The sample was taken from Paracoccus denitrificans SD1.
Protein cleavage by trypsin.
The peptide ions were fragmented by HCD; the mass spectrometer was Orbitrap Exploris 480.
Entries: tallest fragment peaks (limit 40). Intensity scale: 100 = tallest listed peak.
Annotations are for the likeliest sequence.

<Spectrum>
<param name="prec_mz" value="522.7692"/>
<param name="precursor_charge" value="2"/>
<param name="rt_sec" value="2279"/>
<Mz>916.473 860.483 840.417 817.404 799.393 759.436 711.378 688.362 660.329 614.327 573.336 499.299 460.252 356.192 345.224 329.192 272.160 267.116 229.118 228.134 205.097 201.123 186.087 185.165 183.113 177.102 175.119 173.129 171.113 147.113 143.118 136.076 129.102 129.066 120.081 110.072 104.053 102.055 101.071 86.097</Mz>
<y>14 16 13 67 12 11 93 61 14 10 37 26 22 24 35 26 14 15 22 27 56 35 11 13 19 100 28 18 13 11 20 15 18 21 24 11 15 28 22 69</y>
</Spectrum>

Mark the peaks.
imm. L/I (86.097) | y7 (817.404) | y6 (688.362) | y5 (573.336) | y3 (345.224) | y1 (175.119) | imm. E (102.055) | b3 (228.134) | y4 (460.252) | a2 (101.071) | b2 (129.066) | y8 (916.473) | y7-H2O (799.393)

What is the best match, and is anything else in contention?
GAVEDLDGIR
Est. probability: 0.99
Runners-up: none

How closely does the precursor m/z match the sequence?
The m/z should be 522.7696 in theory, so the error is -0.9 ppm.

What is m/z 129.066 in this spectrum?
The m/z 129.066 peak is b2, meaning the first 2 residues (GA), charge 1+.

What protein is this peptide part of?
UDP-N-acetylmuramoyl-tripeptide--D-alanyl-D-alanine ligase (murF, A1AZK5), residues 317 to 326.

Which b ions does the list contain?
b2 and b3.